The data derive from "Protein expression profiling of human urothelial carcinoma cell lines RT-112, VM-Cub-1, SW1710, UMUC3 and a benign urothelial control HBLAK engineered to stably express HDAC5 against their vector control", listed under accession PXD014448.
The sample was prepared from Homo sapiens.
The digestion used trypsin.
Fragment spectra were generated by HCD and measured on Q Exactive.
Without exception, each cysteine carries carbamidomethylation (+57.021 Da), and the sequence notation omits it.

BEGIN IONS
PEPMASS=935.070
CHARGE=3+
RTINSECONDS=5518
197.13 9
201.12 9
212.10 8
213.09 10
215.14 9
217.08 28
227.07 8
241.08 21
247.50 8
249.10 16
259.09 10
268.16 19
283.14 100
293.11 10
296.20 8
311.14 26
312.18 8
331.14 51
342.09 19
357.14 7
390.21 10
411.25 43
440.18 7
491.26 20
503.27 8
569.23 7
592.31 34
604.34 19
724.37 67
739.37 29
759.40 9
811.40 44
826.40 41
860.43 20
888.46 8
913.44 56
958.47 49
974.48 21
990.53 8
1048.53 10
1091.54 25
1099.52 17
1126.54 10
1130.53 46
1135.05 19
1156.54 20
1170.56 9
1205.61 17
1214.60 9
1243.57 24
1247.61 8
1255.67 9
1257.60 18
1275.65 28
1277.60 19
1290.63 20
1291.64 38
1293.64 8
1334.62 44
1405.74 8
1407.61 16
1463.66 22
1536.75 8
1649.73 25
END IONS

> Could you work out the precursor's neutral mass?
Multiplying (m/z − 1.00728) by 3 gives a neutral mass of 2802.188 Da.

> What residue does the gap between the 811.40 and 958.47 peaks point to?
Observed 147.07, residue mass 147.07, matched to phenylalanine (F).

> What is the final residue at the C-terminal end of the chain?
Arginine (R)

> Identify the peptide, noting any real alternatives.
FYEEEENGGVWEGFGDFSPTDVHR
Probability: 99%
Also possible: n/a

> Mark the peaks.
312.18 is y2, 411.25 is y3, 724.37 is y6, 811.40 is y7, 958.47 is y8, 1130.53 is y10, 1277.60 is y11, 1334.62 is y12, 1463.66 is y13, 1649.73 is y14, 311.14 is b2, 440.18 is b3, 569.23 is b4, 283.14 is a2